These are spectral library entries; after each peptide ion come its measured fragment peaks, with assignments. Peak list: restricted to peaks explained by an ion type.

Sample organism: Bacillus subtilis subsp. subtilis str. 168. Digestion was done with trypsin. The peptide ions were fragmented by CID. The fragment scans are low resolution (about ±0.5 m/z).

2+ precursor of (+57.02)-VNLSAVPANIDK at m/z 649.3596
pic 271.06 / 25.0 b2
pic 356.22 / 4.0 a3
pic 384.22 / 43.4 b3
pic 453.29 / 2.9 b4-H2O
pic 454.25 / 6.4 b4-NH3
pic 471.26 / 8.3 b4
pic 489.34 / 4.2 y4
pic 524.25 / 34.8 b5-H2O
pic 542.22 / 23.4 b5
pic 613.43 / 9.2 a6
pic 624.42 / 16.9 b6-NH3
pic 640.45 / 37.9 p-H2O++
pic 657.33 / 81.2 y6
pic 756.50 / 39.3 y7
pic 827.47 / 28.1 y8
pic 914.54 / 100.0 y9
pic 1009.61 / 3.1 y10-H2O
pic 1027.61 / 31.6 y10
pic 1036.57 / 6.5 b10
pic 1141.76 / 12.3 y11
pic 1142.75 / 6.0 y11 isotope
How sure: 0.85

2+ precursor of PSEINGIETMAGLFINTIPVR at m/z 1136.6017
pic 371.28 / 44.3 y3
pic 484.40 / 7.5 y4
pic 581.32 / 6.9 b6-NH3
pic 585.45 / 11.1 y5
pic 666.46 / 8.7 y12++
pic 683.50 / 7.5 a7
pic 693.60 / 8.2 b7-H2O
pic 694.53 / 10.0 b7-NH3
pic 699.54 / 49.2 y6
pic 700.57 / 14.7 y6 isotope
pic 711.47 / 7.6 b7
pic 812.65 / 31.1 y7
pic 813.56 / 8.3 y7 isotope
pic 823.46 / 8.6 b8-NH3
pic 840.58 / 10.7 b8
pic 924.61 / 6.9 b9-NH3
pic 941.64 / 18.1 b9
pic 959.71 / 87.9 y8
pic 960.78 / 24.4 y8 isotope
pic 1054.67 / 12.5 b10-H2O
pic 1072.79 / 32.1 y9
pic 1073.72 / 13.0 y9 isotope
pic 1112.88 / 9.7 y10-NH3
pic 1129.80 / 50.1 y10
pic 1130.87 / 14.5 y10 isotope
pic 1200.80 / 89.8 y11
pic 1201.86 / 33.3 y11 isotope
pic 1313.74 / 22.5 b13
pic 1314.81 / 11.8 b13 isotope
pic 1331.93 / 42.2 y12
pic 1333.02 / 25.5 y12 isotope
pic 1432.99 / 56.2 y13
pic 1433.92 / 35.4 y13 isotope
pic 1442.87 / 9.2 b14-H2O
pic 1460.93 / 17.2 b14
pic 1543.92 / 13.6 y14-H2O
pic 1545.01 / 10.5 y14-H2O isotope
pic 1561.99 / 100.0 y14
pic 1563.01 / 54.3 y14 isotope
pic 1675.07 / 7.6 y15
pic 1732.18 / 16.4 y16
pic 1733.17 / 11.5 y16 isotope
pic 1789.10 / 7.9 b17
pic 1790.22 / 8.1 b17 isotope
pic 1846.13 / 20.8 y17
pic 1847.15 / 17.0 y17 isotope
pic 1885.14 / 27.9 b18-NH3
pic 1886.04 / 6.8 b18-NH3 isotope
pic 1902.25 / 31.4 b18
pic 1903.14 / 12.7 b18 isotope
How sure: 0.99

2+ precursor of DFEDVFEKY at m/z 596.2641
pic 182.09 / 19.8 y1
pic 235.11 / 37.5 a2
pic 310.16 / 28.1 y2
pic 392.16 / 18.7 b3
pic 439.33 / 26.7 y3
pic 507.15 / 28.9 b4
pic 606.29 / 54.2 b5
pic 685.44 / 20.7 y5
pic 753.42 / 32.5 b6
pic 800.41 / 63.7 y6
pic 882.43 / 67.3 b7
pic 929.46 / 92.5 y7
pic 1010.49 / 100.0 b8
How sure: 0.99